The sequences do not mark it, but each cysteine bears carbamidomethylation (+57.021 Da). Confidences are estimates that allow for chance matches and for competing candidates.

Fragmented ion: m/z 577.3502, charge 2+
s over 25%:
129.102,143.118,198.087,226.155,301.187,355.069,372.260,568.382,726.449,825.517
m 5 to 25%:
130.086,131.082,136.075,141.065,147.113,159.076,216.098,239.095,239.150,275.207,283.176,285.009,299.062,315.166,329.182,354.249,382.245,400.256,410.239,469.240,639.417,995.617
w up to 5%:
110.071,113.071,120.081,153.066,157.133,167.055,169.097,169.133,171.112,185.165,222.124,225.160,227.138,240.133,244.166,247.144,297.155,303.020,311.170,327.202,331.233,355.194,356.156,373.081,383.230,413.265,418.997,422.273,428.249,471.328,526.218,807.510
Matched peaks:
- y1, 147.113
- y2, 275.207
- y3, 372.260
- y4, 471.328
- y5, 568.382
- y6, 639.417
- y7, 726.449
- y8, 825.517
- y8^2+, 413.265
- y10, 995.617
- b2, 159.076
- b3, 216.098
- b4, 329.182
- b5, 428.249
- y1-H2O, 129.102
- y1-NH3, 130.086
- y3-H2O, 354.249
- y8-H2O, 807.510
- b2-H2O, 141.065
- b3-H2O, 198.087
- b4-H2O, 311.170
- b5-H2O, 410.239
- a2, 131.082
- a4, 301.187
- a5, 400.256
- int(GI-CO), 143.118
- int(AP), 169.097
- int(GI), 171.112
- int(PK), 226.155
- int(PVPK), 422.273
Call: GTGIVSAPVPKK
Est. probability: 99%
Mods: none | Calculated monoisotopic mass: 1152.6867 Da | Precursor mass error: -0.7 ppm | Share of listed intensity explained: 76% | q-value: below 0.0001 | Protein: Small ribosomal subunit protein uS5 (RPS2, P15880) | Neutral mass: 1152.686 Da | Residues the ladder does not order: G1-T2

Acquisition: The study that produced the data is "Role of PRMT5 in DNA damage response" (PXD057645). Material from Homo sapiens was analysed. The study examines PRMT5, a symmetric arginine dimethyltransferase, and its interacting nuclear and mitochondrial proteins in human cells, and evaluates arginine methylation of these partners. Peptides were produced with trypsin as the protease. Which instrument and fragmentation? Orbitrap Exploris 240 and HCD.